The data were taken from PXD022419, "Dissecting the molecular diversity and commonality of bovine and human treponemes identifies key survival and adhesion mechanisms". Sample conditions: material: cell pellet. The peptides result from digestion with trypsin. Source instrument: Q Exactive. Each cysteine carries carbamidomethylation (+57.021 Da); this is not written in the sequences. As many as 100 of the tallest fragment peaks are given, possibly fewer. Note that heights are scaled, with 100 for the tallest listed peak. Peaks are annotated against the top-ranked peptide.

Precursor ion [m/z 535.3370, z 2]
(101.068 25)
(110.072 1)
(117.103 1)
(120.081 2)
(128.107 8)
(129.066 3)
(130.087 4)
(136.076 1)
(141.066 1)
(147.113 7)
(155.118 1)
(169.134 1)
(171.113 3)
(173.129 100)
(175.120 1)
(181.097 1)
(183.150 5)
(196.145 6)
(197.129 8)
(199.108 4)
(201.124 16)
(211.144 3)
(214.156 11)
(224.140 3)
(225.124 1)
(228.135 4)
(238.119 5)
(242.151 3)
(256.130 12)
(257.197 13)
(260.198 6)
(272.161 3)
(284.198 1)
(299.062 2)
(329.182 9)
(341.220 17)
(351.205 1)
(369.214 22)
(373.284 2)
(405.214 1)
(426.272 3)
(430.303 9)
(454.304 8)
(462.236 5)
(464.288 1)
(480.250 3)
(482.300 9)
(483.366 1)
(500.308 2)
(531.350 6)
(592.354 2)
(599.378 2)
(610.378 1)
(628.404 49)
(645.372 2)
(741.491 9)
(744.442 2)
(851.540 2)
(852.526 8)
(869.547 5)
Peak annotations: 130.09 = y1-NH3; 147.11 = y1; 171.11 = GL internal; 173.13 = a2; 181.10 = PT-H2O internal; 183.15 = LP-CO internal; 199.11 = PT internal; 201.12 = b2; 211.14 = LP internal; 214.16 = QL-CO internal; 228.14 = VQ internal; 238.12 = PTG-H2O internal; 242.15 = QL internal; 256.13 = PTG internal; 260.20 = y2; 272.16 = TGL internal; 284.20 = GLL internal; 329.18 = b3; 341.22 = VQL internal; 369.21 = LPTG internal; 373.28 = y3; 426.27 = y8-H2O++; 430.30 = y4; 482.30 = PTGLL internal; 531.35 = y5; 628.40 = y6; 741.49 = y7; 851.54 = y8-H2O; 852.53 = y8-NH3; 869.55 = y8
Match: TVQLPTGLLK
ID confidence: 99%
Modified residues: none
Formula: C49H88N12O14
Theoretical neutral mass: 1068.6543 Da
Mass error: +4.8 ppm
Matched intensity: 76%
Bond coverage: 8 of 9
Measured neutral mass: 1068.659 Da
Order taken from the database: T1-V2